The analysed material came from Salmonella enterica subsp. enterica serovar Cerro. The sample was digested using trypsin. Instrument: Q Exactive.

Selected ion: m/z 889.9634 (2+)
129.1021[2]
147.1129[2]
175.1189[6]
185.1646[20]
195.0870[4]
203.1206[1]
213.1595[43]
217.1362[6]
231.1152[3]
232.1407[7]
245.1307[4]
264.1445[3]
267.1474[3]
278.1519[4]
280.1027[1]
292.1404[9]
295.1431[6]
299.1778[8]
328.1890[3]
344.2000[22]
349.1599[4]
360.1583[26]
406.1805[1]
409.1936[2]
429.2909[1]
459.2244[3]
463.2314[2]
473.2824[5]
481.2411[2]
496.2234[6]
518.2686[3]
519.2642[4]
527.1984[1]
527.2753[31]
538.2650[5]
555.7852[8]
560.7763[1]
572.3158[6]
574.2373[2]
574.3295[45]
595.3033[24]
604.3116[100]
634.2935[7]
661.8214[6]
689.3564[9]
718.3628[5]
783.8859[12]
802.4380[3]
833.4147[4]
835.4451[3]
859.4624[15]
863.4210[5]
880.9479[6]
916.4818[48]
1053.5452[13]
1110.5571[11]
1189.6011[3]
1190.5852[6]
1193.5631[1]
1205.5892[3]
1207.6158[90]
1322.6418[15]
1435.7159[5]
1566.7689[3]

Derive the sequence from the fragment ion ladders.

The precursor's neutral mass is 1777.912 Da, given m/z 889.9634 and charge 2+.

y ions in order from the C-terminus, measured from water plus a proton (19.018):
y1 175.1189: +156.1011 = R
y2 232.1407: +57.0218 = G
y ion 473.2824: +241.1417 = a mass that would fit L/I + Q
y ion 574.3295: +101.0471 = T
y ion 689.3564: +115.0269 = D
y ion 802.4380: +113.0816 = L/I
y ion 859.4624: +57.0244 = G
y ion 916.4818: +57.0194 = G
y ion 1053.5452: +137.0634 = H
y ion 1110.5571: +57.0119 = G
y ion 1207.6158: +97.0587 = P
y ion 1322.6418: +115.0260 = D
y ion 1435.7159: +113.0741 = L/I
y ion 1566.7689: +131.0530 = M
Between the last y ion and the whole peptide (MH+): 212.15 = a mass that would fit L/I + V

b series | from N-terminus | start H+ (1.007):
b2 213.1595: +212.1522 = a mass that would fit L/I + V
b3 344.2000: +131.0405 = M
b5 572.3158: +228.1158 = a mass that would fit D + L/I, or E + V
b ion 1205.5892: +633.2734 = a stretch that the mass alone does not identify

Result: <gap 212.1522>MLDPGHGGLDT<gap 241.1417>GR, incomplete where a mass is shown. Mass does not tell L from I, so L stands for either.

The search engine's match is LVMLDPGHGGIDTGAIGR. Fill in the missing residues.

LV weighs 212.152, for the gap of 212.1522.
GAI weighs 241.143, for the gap of 241.1417.
Its calculated mass is 1777.915 Da, and the precursor gives 1777.912.

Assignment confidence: 0.99
Peak labels:
175.12	y1
232.14	y2
473.28	y5
574.33	y6
689.36	y7
802.44	y8
859.46	y9
916.48	y10
1053.55	y11
527.28	y11++
1110.56	y12
555.79	y12++
1207.62	y13
604.31	y13++
1322.64	y14
661.82	y14++
1435.72	y15
718.36	y15++
1566.77	y16
783.89	y16++
833.41	y17++
213.16	b2
344.20	b3
572.32	b5
1205.59	b12
518.27	y11-H2O++
1189.60	y13-H2O
1190.59	y13-NH3
595.30	y13-H2O++
185.16	a2
195.09	internal GH
203.12	internal VM-CO
217.14	internal ML-CO
231.12	internal VM
245.13	internal ML
292.14	internal PGH
349.16	internal PGHG
360.16	internal MLD
406.18	internal PGHGG
459.22	internal VMLD
519.26	internal PGHGGI